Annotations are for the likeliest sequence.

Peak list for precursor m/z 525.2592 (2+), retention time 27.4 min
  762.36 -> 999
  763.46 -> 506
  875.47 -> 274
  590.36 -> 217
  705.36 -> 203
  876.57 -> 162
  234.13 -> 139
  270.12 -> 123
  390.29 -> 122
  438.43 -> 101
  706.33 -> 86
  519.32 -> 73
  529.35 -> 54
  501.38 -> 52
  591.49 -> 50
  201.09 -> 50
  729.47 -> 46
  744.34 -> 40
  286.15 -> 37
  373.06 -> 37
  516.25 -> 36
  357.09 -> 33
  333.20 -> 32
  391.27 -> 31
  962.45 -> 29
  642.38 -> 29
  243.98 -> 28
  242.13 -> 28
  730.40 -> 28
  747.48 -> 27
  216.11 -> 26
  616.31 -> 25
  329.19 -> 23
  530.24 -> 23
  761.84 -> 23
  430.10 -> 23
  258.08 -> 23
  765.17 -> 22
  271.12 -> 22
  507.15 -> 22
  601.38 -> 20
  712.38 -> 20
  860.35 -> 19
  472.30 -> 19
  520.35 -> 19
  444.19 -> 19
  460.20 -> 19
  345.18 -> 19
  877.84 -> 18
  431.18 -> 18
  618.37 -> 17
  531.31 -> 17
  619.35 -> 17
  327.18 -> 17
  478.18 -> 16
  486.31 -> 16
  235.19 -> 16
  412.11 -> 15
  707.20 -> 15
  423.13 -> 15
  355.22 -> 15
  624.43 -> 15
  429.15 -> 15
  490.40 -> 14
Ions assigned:
216.11,y2-H2O
234.13,y2
270.12,b3-H2O
333.20,y3
390.29,y4
391.27,y4 iso1
438.43,y9++
501.38,y5-H2O
516.25,p-H2O++
519.32,y5
520.35,y5 iso1
590.36,y6
591.49,y6 iso1
642.38,b7-H2O
705.36,y7
706.33,y7 iso1
744.34,y8-H2O
762.36,y8
763.46,y8 iso1
875.47,y9
876.57,y9 iso1
962.45,y10
Proposed sequence: SSLGDAEGVSK, probability 99%
Mods: none; Elemental formula: C42H72N12O19; Calculated monoisotopic mass: 1048.5037 Da; Precursor error: +0.2 ppm; Share of listed intensity explained: 78%; Bond coverage: 9 of 10; Observed mass: 1048.504 Da

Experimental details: Species of origin: Arabidopsis thaliana. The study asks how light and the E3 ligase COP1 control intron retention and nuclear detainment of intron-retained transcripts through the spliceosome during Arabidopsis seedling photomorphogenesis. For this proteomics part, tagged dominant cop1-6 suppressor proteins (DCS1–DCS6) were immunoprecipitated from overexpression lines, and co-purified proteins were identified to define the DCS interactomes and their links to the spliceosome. The sample: genotype: DCS6 overexpression (YFP tag); treatment: immunoprecipitation bait DCS6 (YFP tag). Proteolysis was carried out with trypsin. Acquisition: HCD on Orbitrap Fusion. MS2 resolution: low (0.5 m/z tolerance).